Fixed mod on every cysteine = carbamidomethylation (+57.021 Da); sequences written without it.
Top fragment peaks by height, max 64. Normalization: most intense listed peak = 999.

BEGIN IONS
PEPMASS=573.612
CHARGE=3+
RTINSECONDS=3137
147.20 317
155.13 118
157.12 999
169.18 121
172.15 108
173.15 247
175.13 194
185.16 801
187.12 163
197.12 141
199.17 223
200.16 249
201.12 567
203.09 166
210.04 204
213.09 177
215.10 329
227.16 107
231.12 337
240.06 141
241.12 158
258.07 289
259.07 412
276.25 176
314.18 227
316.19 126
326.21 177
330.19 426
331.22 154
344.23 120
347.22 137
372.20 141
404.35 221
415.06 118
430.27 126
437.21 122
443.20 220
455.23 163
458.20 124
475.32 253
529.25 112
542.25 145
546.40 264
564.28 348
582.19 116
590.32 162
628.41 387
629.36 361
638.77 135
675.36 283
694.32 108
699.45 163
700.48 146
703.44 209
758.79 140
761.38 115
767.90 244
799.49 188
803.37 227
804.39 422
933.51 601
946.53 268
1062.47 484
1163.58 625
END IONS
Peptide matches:
  LAEELTEEEEAAKEK: 99%
Mods: none; Molecular formula: C72H119N17O31; Calculated monoisotopic mass: 1717.8258 Da; Explained intensity: 43%; Backbone bonds with an ion: 14 of 14; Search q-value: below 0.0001; Protein: Ion transport domain-containing protein (AB1Y20_002365, A0AB34J8Y3); Location: 366-380; Taxon: Prymnesium parvum; Order not shown by the fragments: none
Ions assigned:
147.20 → y1
157.12 → a2
185.16 → b2
276.25 → y2
314.18 → b3
404.35 → y3
443.20 → b4
475.32 → y4
546.40 → y5
582.19 → y10 2+
638.77 → y11 2+
675.36 → y6
703.44 → y12 2+
767.90 → y13 2+
803.37 → y14 2+
804.39 → y7
933.51 → y8
1062.47 → y9
1163.58 → y10

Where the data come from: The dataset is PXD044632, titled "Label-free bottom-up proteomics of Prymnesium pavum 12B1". Organism(s): Prymnesium parvum. Conditions of this sample: strain: 12B1; material: lyophilized cell pellet; extract: tryptic peptides (urea/SDS lysate). The protease here was trypsin. The instrument was Orbitrap Fusion, and the fragmentation method was HCD. Fragments were measured at unit resolution, so match them within 0.5 m/z.